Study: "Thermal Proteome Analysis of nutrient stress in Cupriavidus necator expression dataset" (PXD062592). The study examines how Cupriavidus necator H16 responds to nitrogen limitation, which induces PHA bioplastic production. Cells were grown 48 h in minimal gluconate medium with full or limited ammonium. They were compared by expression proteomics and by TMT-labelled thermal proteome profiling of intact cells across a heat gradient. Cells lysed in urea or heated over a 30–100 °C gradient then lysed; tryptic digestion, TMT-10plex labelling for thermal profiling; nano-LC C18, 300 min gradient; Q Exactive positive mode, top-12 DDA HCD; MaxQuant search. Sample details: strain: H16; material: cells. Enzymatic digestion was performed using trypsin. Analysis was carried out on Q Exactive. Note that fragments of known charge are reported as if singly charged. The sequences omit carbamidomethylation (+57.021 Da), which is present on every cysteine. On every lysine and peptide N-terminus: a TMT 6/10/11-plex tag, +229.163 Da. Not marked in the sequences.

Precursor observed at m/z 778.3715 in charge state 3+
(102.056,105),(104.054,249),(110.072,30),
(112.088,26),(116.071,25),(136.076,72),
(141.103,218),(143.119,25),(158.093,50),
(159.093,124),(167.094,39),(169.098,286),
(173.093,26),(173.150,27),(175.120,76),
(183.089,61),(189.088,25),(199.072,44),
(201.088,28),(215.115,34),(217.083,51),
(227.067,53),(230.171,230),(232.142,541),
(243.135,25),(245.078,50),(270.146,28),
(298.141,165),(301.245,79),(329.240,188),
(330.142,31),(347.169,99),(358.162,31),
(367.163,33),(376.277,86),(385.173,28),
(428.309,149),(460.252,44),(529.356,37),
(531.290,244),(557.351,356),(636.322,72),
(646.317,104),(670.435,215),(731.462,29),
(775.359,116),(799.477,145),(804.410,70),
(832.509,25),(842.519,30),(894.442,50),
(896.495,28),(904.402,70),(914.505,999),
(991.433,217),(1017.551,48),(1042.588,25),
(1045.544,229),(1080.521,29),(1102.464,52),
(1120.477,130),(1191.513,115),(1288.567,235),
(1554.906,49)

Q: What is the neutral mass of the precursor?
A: 2332.093 Da, obtained as 3 × (m/z − 1.00728).

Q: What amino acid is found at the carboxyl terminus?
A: That is arginine (R).

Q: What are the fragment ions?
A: y1 +R at 175.12 | y2 +G at 232.14 | y3 +D at 347.17 | y4 +I at 460.25 | y5 +A at 531.29 | y6 +D at 646.32 | y7 +E at 775.36 | y8 +E at 904.40 | y9 +S at 991.43 | y10 +E at 1120.48 | y11 +A at 1191.51 | y12 +P at 1288.57 | b1 +V at 329.24 | b2 +V at 428.31 | b3 +E at 557.35 | b4 +L at 670.44 | b5 +E at 799.48 | b6 +D at 914.51 | b7 +M at 1045.54 | y1-NH3 at 158.09 | y2-NH3 at 215.12 | y3-NH3 at 330.14 | y10-H2O at 1102.46 | b6-H2O at 896.50 | a1 at 301.25 | a3 at 529.36 | a7 at 1017.55 | internal-PA-CO at 141.10 | internal-PA at 169.10 | internal-AE-CO at 173.09 | internal-ES-CO at 189.09 | internal-ES-H2O at 199.07 | internal-AE at 201.09 | internal-ES at 217.08 | internal-ED-H2O at 227.07 | internal-EL at 243.14 | internal-ED at 245.08 | internal-PAE at 298.14 | internal-LED at 358.16 | internal-PAES at 385.17 | imm E at 102.06 | imm M at 104.05 | imm R-NH3 at 112.09 | whole tag at 230.17

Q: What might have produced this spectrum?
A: VVELEDMPAESEEDAIDGR
Reliability: very high

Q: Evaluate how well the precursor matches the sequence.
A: Referenced to the computed m/z of 778.3721, the error is -0.7 ppm.

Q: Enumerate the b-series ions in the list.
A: b1, b2, b3, b4, b5, b6 and b7.

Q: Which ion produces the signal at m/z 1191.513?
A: That's y11 at m/z 1191.513, in other words the last 11 residues (AESEEDAIDGR), charge 1+.